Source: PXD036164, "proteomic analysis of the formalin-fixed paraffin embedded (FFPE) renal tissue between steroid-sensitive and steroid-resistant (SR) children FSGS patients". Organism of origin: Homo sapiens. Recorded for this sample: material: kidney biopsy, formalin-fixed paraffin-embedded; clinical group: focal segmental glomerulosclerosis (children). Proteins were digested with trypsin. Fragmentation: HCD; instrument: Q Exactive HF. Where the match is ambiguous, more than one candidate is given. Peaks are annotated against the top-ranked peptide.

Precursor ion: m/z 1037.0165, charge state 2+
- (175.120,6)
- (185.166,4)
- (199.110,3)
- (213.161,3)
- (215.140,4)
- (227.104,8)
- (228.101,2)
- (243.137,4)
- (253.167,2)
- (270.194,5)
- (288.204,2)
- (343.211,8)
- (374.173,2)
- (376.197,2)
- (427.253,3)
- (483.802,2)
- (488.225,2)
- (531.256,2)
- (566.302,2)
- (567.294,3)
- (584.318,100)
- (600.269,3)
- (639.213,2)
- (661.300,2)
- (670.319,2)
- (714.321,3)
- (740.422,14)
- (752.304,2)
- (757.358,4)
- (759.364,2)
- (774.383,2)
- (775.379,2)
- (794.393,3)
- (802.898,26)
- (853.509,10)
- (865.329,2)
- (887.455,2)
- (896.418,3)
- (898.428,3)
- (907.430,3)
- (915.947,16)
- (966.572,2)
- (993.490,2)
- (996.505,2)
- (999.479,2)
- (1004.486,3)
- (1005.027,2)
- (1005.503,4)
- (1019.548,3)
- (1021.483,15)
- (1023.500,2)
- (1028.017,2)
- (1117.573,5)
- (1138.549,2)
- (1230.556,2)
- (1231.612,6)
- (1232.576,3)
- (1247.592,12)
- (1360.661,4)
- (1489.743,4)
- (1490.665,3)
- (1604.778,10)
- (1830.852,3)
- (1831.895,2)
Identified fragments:
| m/z | ion |
|---|---|
| 175.120 | y1 |
| 199.110 | int EP-CO |
| 215.140 | a2 |
| 227.104 | int EP |
| 243.137 | b2 |
| 270.194 | int LR |
| 343.211 | y3 |
| 374.173 | int EPF |
| 483.802 | y9^2 |
| 566.302 | y6-H2O |
| 567.294 | y6-NH3 |
| 584.318 | y6 |
| 600.269 | int PEPFE |
| 639.213 | int PFENC(triox) |
| 740.422 | y7 |
| 794.393 | y14-NH3^2 |
| 802.898 | y14^2 |
| 853.509 | y8 |
| 907.430 | y16-NH3^2 |
| 915.947 | y16^2 |
| 966.572 | y9 |
| 1028.017 | precursor-H2O^2 |
| 1117.573 | y10 |
| 1231.612 | y11 |
| 1360.661 | y12 |
| 1489.743 | y13-H2O |
| 1604.778 | y14 |
| 1830.852 | y16 |
Interpretation: IEPEPFENC(triox)LLRPGSPAR, probability 0.90
Modifications: trioxidation on C9 | Molecular formula: C89H141N25O30S | Monoisotopic mass: 2071.9997 Da | Backbone bonds with an ion: 11 of 17 | Protein: Glutathione synthetase (GSS, P48637) | Location: 401-418 | Species: Homo sapiens